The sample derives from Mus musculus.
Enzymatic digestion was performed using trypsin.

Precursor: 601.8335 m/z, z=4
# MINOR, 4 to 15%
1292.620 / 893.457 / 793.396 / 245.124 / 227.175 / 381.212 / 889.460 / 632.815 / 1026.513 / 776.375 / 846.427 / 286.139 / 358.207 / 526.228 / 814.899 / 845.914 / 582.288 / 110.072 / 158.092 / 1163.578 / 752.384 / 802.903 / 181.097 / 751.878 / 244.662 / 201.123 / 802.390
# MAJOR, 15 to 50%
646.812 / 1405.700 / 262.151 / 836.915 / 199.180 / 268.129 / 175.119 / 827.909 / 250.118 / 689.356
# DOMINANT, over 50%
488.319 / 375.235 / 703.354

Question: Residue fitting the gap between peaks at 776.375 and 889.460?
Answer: The two peaks differ by 113.085; this matches leucine or isoleucine (L/I), residue mass 113.084.

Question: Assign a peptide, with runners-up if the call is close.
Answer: (-17.03)-QWLDLHLHHEIPTSLLILSR - secure, 99%

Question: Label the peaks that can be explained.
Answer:
110.072: imm. H
158.092: y1-NH3+
175.119: y1+
199.180: int LL-CO
201.123: int SL
227.175: int LL
244.662: y4++
245.124: y2-NH3+
262.151: y2+
268.129: int PTS-H2O
286.139: int PTS
358.207: y3-NH3+
375.235: y3+
488.319: y4+
526.228: b4+
582.288: b9++
646.812: b10++
703.354: b11++
751.878: b12++
752.384: b12++ 13C
776.375: b6+
793.396: b13-H2O++
836.915: b14-H2O++
845.914: b14++
889.460: b7+
893.457: b15-H2O++
1026.513: b8+
1163.578: b9+
1292.620: b10+
1405.700: b11+

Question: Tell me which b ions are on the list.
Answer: b4, b6, b7, b8, b9, b10, b11, b12 and b14.

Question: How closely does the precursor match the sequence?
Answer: The m/z should be 601.8339 in theory, so the error is -0.6 ppm.

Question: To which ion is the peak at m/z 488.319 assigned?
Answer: m/z 488.319 is labelled y4+, which refers to the last 4 residues (ILSR), charge 1+.